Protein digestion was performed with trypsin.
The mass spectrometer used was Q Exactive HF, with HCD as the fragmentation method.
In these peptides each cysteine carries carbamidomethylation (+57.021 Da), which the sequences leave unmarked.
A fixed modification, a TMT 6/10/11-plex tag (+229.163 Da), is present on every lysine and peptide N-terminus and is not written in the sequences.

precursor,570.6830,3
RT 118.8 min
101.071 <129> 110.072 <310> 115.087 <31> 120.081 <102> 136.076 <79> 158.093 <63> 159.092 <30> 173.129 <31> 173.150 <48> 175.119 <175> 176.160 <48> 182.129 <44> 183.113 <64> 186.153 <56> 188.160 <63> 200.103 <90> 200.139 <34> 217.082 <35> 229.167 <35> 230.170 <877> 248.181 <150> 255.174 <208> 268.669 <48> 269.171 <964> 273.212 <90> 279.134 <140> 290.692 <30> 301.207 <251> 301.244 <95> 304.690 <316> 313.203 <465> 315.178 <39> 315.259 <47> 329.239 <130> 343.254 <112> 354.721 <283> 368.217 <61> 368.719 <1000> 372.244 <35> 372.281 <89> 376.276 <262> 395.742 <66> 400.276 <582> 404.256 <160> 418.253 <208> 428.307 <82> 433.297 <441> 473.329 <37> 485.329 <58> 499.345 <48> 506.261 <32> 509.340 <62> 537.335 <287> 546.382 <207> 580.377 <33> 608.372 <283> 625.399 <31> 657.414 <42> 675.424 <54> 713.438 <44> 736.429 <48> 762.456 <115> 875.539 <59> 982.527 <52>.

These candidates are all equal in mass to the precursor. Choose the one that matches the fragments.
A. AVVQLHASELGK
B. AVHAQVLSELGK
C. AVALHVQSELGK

Best fit: B

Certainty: 99%
Assignments: 101.071 [imm(Q)]; 110.072 [imm(H)]; 200.103 [int. AQ]; 217.082 [int. SE]; 230.170 [whole tag]; 269.171 [b3^2]; 273.212 [a1]; 301.207 [b1]; 304.690 [b4^2]; 368.719 [b5^2]; 372.281 [a2]; 376.276 [y1]; 400.276 [b2]; 418.253 [b6^2]; 433.297 [y2]; 509.340 [a3]; 537.335 [b3]; 546.382 [y3]; 580.377 [a4]; 608.372 [b4]; 657.414 [y4-H2O]; 675.424 [y4]; 736.429 [b5]; 762.456 [y5]; 875.539 [y6]